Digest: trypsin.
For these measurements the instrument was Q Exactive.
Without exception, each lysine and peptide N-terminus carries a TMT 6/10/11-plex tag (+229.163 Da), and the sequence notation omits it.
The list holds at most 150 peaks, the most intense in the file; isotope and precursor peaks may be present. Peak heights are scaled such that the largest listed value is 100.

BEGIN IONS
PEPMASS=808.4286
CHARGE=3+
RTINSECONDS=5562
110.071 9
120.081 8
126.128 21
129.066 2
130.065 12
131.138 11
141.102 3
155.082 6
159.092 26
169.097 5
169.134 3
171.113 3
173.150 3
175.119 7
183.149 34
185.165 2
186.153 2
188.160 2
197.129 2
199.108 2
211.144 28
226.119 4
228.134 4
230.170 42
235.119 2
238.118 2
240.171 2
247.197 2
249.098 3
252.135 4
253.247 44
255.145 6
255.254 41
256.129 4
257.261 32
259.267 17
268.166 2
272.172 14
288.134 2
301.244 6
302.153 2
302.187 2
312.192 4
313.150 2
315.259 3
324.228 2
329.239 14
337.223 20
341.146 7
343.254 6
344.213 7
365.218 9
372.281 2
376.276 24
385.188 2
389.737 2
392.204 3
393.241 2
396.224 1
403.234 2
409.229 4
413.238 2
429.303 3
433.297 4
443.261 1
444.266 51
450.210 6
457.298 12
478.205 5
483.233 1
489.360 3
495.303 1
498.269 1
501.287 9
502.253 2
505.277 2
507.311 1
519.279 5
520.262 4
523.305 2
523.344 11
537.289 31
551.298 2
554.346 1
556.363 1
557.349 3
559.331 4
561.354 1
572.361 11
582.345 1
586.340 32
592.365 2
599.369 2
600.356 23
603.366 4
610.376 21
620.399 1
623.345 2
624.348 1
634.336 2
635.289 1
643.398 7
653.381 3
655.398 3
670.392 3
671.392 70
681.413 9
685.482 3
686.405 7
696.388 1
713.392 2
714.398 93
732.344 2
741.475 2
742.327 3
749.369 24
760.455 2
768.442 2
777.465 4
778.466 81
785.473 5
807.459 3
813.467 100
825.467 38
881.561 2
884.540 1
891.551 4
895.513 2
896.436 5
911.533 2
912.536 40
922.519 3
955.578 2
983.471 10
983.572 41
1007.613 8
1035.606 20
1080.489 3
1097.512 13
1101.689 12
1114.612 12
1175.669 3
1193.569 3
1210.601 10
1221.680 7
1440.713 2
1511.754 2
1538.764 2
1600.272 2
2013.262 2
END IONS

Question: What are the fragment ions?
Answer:
y_1 +R	175.119
y_2 +P	272.172
y_3 +H	409.229
y_4 +Q	537.289
y_6 +PD	749.369
y_7 +F	896.436
y_8 +S	983.471
y_9 +N	1097.512
y_10 +L	1210.601
y_12 +MV	1440.713
y_13 +A	1511.754
b_1 +N	344.213
b_2 +L	457.298
b_3 +E	586.340
b_4 +Q	714.398
b_5 +V	813.467
b_6 +V	912.536
b_7 +A	983.572
b_8 +M	1114.612
y_2-17	255.145
y_3-17	392.204
y_4-18	519.279
y_4-17	520.262
y_5-17	635.289
y_6-17	732.344
y_8-18^2+	483.233
y_9-17	1080.489
y_10-17	1193.569
b_4-18	696.388
b_6-17	895.513
a_2	429.303
a_4	686.405
a_5	785.473
a_6	884.540
a_7	955.578
internal VAM	302.153
internal PDQ	341.146
internal PDQH	478.205
imm(H)	110.071
imm(F)	120.081
tag ion	230.170
reporter ion	126.128
reporter ion	131.138

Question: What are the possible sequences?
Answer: NLEQVVAMVLNSFPDQHPR
Conf.: high
Next best: none

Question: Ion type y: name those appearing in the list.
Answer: y1, y2, y3, y4, y6, y7, y8, y9, y10, y12 and y13.

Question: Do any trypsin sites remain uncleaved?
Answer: Zero.